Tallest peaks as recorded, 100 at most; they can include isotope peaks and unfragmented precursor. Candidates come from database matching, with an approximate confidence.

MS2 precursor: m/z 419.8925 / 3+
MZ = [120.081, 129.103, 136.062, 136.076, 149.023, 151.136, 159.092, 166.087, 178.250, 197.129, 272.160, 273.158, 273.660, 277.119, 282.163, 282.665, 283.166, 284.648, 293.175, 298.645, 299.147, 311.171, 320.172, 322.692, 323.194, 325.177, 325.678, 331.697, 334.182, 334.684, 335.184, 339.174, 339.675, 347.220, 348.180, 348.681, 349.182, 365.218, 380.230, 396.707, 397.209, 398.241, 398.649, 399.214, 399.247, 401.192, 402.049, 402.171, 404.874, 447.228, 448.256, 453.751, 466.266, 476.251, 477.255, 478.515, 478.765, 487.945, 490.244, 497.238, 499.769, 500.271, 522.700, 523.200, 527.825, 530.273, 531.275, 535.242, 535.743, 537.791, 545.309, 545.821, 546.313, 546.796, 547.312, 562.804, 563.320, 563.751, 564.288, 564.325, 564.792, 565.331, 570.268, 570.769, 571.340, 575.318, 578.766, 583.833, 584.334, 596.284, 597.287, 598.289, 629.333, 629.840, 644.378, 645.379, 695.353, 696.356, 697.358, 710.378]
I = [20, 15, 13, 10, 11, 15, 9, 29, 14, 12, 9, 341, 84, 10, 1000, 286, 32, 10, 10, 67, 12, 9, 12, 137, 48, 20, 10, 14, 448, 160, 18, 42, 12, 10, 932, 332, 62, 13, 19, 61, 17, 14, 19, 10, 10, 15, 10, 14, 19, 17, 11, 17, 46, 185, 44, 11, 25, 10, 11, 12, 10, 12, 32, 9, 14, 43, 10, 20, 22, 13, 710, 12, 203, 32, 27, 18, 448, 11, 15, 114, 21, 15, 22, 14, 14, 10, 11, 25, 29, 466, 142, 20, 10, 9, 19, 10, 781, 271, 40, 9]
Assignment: YRFEVPTAKF
Estimated confidence: 99%
Modified residues: none
Calculated mass: 1256.6554 Da
Protein: COMM domain-containing protein 5 (COMMD5, Q9GZQ3)
Observed mass: 1256.656 Da
Labelled peaks:
immonium F 120.08
immonium Y 136.08
y1 166.09
int. VP 197.13
y5-H2O^2 273.16
y5-H2O^2 isotope 273.66
int. FE 277.12
y5^2 282.16
y5^2 isotope 282.67
y5^2 2nd isotope 283.17
b4^2 298.65
b4^2 isotope 299.15
b2 320.17
y6-H2O^2 322.69
y6-H2O^2 isotope 323.19
y6^2 331.70
b5-H2O^2 339.17
b5-H2O^2 isotope 339.68
b5^2 348.18
b5^2 isotope 348.68
b5^2 2nd isotope 349.18
y3 365.22
b6^2 396.71
b6^2 isotope 397.21
int. PTAK 398.24
b7^2 447.23
y4-H2O 448.26
y4 466.27
b9-H2O^2 537.79
y5-H2O 545.31
y5-H2O isotope 546.31
b9^2 546.80
y5-H2O 2nd isotope 547.31
y5 563.32
y5 isotope 564.33
y5 2nd isotope 565.33
b4 596.28
b4 isotope 597.29
b4 2nd isotope 598.29
prec^2 629.33
prec^2 isotope 629.84
y6-H2O 644.38
y6-H2O isotope 645.38
b5 695.35
b5 isotope 696.36
b5 2nd isotope 697.36

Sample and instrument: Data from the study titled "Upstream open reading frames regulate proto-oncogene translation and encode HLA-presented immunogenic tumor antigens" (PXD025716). The sample originates from Homo sapiens. Sample details: material: CD34-enriched hematopoietic progenitor cells from mobilized blood; clinical group: benign (no hematological malignancy); extract: HLA class I peptides (W6/32 immunoaffinity); method: nano-LC-MS/MS, Orbitrap Fusion Lumos, CID, positive. Protease: none. The fragmentation method was CID.